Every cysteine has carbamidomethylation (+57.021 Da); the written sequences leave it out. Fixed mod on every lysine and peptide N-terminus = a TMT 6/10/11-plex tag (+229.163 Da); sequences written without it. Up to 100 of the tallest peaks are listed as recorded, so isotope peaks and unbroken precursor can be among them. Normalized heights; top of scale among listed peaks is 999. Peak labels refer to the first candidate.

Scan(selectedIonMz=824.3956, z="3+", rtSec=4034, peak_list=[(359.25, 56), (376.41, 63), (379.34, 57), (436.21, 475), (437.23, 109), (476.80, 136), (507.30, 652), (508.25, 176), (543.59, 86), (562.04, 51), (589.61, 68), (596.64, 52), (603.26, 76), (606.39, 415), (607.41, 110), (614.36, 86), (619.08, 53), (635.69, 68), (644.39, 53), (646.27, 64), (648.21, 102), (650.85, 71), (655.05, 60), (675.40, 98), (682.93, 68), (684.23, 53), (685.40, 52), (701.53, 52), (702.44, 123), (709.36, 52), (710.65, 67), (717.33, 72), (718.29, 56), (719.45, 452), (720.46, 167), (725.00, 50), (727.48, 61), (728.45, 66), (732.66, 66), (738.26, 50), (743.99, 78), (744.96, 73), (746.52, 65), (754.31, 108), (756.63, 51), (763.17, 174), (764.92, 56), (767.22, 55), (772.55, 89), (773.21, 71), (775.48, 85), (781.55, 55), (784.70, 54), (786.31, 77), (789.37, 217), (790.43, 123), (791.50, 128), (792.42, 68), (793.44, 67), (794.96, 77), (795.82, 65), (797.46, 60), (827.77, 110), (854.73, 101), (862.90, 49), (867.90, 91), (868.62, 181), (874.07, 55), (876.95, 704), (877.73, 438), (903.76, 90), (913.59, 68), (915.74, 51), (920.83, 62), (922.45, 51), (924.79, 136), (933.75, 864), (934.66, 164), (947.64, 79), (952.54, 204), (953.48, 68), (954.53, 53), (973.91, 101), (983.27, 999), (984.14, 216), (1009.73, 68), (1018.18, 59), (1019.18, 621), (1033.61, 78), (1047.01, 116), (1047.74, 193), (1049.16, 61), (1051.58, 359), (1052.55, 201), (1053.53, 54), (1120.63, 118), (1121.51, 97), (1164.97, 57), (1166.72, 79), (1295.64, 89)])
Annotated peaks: 379.34 [y3], 436.21 [y4], 437.23 [y4 isotope], 476.80 [b6^2], 507.30 [y5], 508.25 [y5 isotope], 606.39 [y6], 607.41 [y6 isotope], 675.40 [b4], 719.45 [y7], 720.46 [y7 isotope], 763.17 [b11^2], 789.37 [b5], 790.43 [b5 isotope], 827.77 [b12^2], 867.90 [b13-H2O^2], 876.95 [b13^2], 933.75 [b14^2], 947.64 [y9], 952.54 [b6], 953.48 [b6 isotope], 983.27 [b15^2], 1047.01 [b17^2], 1051.58 [b7], 1052.55 [b7 isotope], 1120.63 [b18^2], 1295.64 [b9]
Interpretation: DGCLNYVDENDEVLVAGFGR [high, 99%]
PTMs: only the fixed ones | Chemical formula: C103[13C]4H164N27[15N]O37S | Calculated mass: 2470.1637 Da | Mass error: +0.5 ppm | Intensity explained: 53% | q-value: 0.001 | Protein's organism: Pelagomonas calceolata | Neutral mass: 2470.165 Da | Order not fixed by the main ion series: D1-L4, D8-E9, N10-D11, G19-R20

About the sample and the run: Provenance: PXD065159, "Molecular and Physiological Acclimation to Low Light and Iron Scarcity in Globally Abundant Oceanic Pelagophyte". Source species: Pelagomonas calceolata. Cell pellets lysed, proteins reduced, alkylated, trypsin digested, C18 desalted, TMT10plex labelled with pooled reference channels, five sets fractionated by high-pH C18 and analysed on an LTQ Orbitrap Velos. Sample conditions: strain: CCMP1756; material: cells; medium: Aquil synthetic seawater; mixed conditions: iron replete, deplete and resupply at high and low light, day and night, plus pooled reference; fraction: 10. Enzyme: trypsin. The fragmentation method was CID, and the measurements were made on LTQ Orbitrap Velos. Fragment masses are of low resolution, good to about 0.5 m/z.